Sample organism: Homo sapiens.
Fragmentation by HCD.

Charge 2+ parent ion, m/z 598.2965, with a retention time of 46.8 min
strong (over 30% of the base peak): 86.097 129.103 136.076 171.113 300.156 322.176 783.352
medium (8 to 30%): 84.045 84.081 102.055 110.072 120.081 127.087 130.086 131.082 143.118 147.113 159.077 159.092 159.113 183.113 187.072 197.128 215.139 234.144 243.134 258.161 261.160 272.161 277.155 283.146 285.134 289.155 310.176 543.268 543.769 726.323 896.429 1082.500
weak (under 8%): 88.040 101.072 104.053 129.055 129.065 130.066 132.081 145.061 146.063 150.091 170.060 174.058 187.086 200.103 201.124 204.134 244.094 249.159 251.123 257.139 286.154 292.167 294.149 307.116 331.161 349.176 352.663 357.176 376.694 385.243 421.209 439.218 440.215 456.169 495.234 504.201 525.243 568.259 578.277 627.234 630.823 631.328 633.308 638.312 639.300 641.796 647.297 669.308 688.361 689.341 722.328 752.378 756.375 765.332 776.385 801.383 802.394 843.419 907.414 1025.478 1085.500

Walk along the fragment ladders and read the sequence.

In neutral form, the 2+ precursor at m/z 598.2965 has a mass of 1194.578 Da.

y ladder, starting at 19.018 for water plus a proton, read from the C-terminus:
y1 147.113: +128.095 = K
y2 310.176: +163.063 = Y
y3 439.218: +129.042 = E
y4 568.259: +129.041 = E
y5 669.308: +101.049 = T
y6 726.323: +57.015 = G
y7 783.352: +57.029 = G
y8 896.429: +113.077 = L/I
y9 1025.478: +129.049 = E
y10 1082.500: +57.022 = G
Beyond the last y ion, up to the whole peptide (MH+): 113.09 = L/I

Reading the b ions from the N-terminus, with a proton (1.007) as the start:
b2 171.113: +170.106 = a gap consistent with A + V, or G + L/I
b3 300.156: +129.043 = E

LGEIGGTEEYK, calculated mass 1194.577 Da, is the peptide that was matched. These steps cannot tell L from I.

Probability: 99%
Labelled peaks:
ion	m/z
Imm-E-H2O	84.045
Imm-K-NH3	84.081
Imm-L/I	86.097
Imm-E	102.055
y1-H2O	129.103
y1-NH3	130.086
internal GT-CO	131.082
Imm-Y	136.076
a2	143.118
y1	147.113
internal GT	159.077
b2	171.113
internal GE	187.072
internal EI-CO	215.139
internal EI	243.134
a3	272.161
y2-H2O	292.167
b3	300.156
y2	310.176
internal GEIG	357.176
y3-H2O	421.209
y3	439.218
y4	568.259
y5	669.308
y6	726.323
y7	783.352
y8	896.429
y9	1025.478
y10	1082.500